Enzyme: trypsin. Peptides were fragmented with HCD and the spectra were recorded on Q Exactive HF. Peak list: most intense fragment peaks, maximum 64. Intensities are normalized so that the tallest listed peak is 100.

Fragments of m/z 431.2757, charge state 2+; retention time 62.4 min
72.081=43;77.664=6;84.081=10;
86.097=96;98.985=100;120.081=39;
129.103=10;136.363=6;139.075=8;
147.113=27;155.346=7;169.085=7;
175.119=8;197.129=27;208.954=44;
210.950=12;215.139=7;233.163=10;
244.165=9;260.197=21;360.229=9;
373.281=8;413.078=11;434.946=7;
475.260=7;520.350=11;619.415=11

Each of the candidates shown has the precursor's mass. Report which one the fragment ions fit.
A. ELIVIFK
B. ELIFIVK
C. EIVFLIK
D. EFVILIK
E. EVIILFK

C (EIVFLIK).

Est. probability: 98%
Ions assigned: 72.081 -> imm. V | 84.081 -> imm. K-NH3 | 86.097 -> imm. L/I | 120.081 -> imm. F | 129.103 -> y1-H2O | 147.113 -> y1 | 215.139 -> a2 | 260.197 -> y2 | 360.229 -> internal IVF | 373.281 -> y3 | 520.350 -> y4 | 619.415 -> y5